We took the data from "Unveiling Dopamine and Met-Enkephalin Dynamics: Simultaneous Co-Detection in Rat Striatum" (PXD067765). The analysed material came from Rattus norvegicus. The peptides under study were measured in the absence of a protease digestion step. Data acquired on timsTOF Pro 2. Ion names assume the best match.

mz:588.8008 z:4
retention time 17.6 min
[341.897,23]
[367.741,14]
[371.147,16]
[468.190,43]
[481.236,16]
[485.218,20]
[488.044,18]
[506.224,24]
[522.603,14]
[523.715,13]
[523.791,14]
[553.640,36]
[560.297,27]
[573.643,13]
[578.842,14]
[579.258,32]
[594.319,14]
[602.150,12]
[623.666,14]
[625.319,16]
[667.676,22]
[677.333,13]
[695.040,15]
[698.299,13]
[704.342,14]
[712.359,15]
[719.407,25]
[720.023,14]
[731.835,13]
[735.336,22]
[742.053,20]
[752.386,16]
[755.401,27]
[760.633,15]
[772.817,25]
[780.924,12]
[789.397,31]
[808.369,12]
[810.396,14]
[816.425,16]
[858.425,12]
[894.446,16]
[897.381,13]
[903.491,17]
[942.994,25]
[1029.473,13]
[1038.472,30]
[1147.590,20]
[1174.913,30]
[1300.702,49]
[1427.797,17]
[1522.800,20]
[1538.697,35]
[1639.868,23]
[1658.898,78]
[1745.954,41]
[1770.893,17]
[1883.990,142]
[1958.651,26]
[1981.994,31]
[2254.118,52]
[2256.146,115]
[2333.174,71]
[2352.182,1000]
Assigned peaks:
  789.397 y6
  594.319 y9(2+)
  1300.702 y10
  1658.898 y13
  553.640 y13(3+)
  894.446 y14(2+)
  942.994 y15(2+)
  720.023 y18(3+)
  752.386 y19(3+)
  468.190 b5
  1770.893 y14-17
  1981.994 y16-18
  1147.590 b11-18
  2352.182 precursor
Peptide: PPGTDPETEKLIREKDEELR 90%
Chemical formula: C100H166N28O37 | Precursor mass error: -9.7 ppm | Matched intensity: 53% | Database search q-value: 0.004 | Precursor neutral mass: 2351.174 Da | Order not fixed by the main ion series: G3-D5, T8-K10, I12-E14, K15-R20